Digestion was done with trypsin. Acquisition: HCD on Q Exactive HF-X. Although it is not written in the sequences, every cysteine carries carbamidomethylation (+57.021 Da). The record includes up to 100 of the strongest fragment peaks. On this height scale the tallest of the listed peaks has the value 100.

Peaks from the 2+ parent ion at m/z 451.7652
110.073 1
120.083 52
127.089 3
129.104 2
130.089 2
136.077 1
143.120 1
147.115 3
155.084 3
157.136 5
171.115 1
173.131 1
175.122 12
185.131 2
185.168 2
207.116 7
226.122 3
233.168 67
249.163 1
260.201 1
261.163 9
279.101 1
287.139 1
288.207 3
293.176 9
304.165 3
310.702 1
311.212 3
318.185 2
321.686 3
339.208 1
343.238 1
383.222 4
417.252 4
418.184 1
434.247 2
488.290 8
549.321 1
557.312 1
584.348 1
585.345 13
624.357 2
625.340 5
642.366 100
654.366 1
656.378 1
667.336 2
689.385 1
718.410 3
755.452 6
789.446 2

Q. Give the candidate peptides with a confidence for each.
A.
1. FIGPAIER, very strong, 99%

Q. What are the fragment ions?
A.
  120.083 F immonium
  127.089 int(GP-CO)
  143.120 int(IG-CO)
  155.084 int(GP)
  157.136 int(AI-CO)
  171.115 int(IG)
  175.122 y(1)
  185.131 int(AI)
  226.122 int(GPA)
  233.168 a(2)
  261.163 b(2)
  287.139 y(2)-NH3
  293.176 y(5)++
  304.165 y(2)
  318.185 b(3)
  321.686 y(6)++
  339.208 int(IGPA)
  417.252 y(3)
  488.290 y(4)
  585.345 y(5)
  624.357 y(6)-H2O
  625.340 y(6)-NH3
  642.366 y(6)
  755.452 y(7)

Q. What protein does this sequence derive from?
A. Tex family protein (RAK27_02240, A0AAW9K2F2, Carnobacterium maltaromaticum), residues 282 to 289; it is shared, with other genes numbering 1.